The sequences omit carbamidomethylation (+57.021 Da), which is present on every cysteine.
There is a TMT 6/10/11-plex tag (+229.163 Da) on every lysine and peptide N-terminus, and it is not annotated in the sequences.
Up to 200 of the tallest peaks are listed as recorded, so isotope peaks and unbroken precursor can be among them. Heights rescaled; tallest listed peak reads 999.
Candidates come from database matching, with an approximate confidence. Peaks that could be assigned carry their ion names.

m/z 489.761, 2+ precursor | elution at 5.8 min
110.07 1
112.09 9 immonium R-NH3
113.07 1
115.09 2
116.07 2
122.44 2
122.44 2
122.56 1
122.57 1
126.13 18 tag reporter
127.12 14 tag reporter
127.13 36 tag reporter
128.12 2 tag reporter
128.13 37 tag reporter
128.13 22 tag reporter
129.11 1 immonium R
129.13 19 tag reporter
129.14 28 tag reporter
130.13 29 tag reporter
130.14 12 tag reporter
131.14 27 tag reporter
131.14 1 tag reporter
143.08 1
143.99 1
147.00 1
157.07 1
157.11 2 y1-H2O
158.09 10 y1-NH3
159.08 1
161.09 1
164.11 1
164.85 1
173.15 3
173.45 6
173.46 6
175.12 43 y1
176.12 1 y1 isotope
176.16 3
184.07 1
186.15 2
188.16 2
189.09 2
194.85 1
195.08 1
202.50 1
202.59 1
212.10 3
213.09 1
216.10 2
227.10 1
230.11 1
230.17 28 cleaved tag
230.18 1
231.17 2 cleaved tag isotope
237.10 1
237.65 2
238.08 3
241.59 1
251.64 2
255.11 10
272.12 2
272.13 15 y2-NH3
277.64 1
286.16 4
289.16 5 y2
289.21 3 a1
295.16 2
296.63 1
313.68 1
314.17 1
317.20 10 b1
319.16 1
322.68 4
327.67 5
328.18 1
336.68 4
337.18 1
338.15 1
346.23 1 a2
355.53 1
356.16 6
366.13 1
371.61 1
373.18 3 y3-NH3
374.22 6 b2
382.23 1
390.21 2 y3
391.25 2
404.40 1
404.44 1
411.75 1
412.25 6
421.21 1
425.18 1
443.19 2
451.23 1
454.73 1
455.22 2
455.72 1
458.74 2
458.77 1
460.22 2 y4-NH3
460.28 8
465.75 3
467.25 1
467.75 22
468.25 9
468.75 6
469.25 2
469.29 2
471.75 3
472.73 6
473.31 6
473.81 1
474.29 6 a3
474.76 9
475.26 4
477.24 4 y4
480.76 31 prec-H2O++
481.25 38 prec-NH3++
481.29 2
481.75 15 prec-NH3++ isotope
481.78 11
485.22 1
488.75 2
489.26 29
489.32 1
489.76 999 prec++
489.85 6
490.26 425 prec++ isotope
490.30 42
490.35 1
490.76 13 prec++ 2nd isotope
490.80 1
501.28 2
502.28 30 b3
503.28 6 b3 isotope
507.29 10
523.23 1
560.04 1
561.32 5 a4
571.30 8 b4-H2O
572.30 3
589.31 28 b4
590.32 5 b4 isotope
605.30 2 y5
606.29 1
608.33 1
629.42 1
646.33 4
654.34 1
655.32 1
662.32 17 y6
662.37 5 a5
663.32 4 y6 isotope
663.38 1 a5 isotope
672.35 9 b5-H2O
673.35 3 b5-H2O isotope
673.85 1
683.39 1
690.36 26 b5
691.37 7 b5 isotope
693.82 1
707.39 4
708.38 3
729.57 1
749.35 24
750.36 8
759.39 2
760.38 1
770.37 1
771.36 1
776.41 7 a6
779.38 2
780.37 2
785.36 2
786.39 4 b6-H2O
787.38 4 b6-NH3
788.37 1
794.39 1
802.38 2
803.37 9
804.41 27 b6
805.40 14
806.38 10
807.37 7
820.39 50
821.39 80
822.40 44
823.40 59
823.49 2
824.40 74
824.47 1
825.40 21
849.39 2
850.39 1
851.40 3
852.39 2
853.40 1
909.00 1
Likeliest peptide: SGQSTNR [very strong]
Calculated monoisotopic mass: 977.5093 Da | Explained intensity: 73% | Bond coverage: 6 of 6 | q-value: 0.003 | Protein's organism: Homo sapiens | Precursor neutral mass: 977.507 Da | Peptide ends: one end was not made by the enzyme | Order not shown by the fragments: none

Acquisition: This one is from Homo sapiens. Conditions of this sample: material: sperm from semen; clinical group: normal. Protein digestion was performed with trypsin. Instrument and fragmentation method: Orbitrap Fusion, HCD.